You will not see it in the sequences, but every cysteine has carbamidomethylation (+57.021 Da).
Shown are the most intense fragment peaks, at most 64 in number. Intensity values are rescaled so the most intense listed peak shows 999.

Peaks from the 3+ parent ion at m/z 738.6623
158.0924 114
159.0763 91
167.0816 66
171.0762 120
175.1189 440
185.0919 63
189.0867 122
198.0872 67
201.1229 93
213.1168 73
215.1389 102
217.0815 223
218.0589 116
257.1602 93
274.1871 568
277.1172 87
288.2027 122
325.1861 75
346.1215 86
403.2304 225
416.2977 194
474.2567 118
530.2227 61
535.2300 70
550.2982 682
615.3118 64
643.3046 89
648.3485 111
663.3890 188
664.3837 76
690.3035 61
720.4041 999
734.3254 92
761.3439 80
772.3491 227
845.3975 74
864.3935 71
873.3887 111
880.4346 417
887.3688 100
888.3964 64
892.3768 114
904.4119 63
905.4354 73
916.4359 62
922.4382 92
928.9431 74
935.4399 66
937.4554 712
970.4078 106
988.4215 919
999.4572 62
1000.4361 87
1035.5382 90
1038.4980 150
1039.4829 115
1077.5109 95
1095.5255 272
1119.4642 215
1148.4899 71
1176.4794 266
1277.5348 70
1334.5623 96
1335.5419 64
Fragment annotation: y(1) (175.12); y(2) (274.19); y(3) (403.23); y(4) (550.30); y(5) (663.39); y(6) (720.40); y(7) (880.43); y(8) (937.46); y(9) (1038.50); y(10) (1095.53); y(17)^2 (999.46); b(2) (217.08); b(3) (346.12); b(5) (615.31); b(7) (873.39); b(8) (988.42); b(9) (1119.46); b(10) (1176.48); b(11) (1277.53); b(12) (1334.56); y(1)-NH3 (158.09); y(2)-NH3 (257.16); y(10)-H2O (1077.51); b(8)-H2O (970.41); a(2) (189.09); a(7) (845.40); a(10) (1148.49); GT internal (159.08); GC internal (218.06); FE internal (277.12); REED internal (530.22)
Interpretation: TDELREEDMGTGCGLFEVR (almost certain, 99%)
PTMs: only the fixed ones
Precursor mass error: -3.5 ppm
Explained intensity: 72%
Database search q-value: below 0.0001
Order not fixed by the main ion series: T1-D2, L4-R5

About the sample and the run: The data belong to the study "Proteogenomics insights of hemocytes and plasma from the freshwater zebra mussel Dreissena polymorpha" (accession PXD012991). Sample from Dreissena polymorpha. Digestion was done with trypsin. MS instrument: Q Exactive.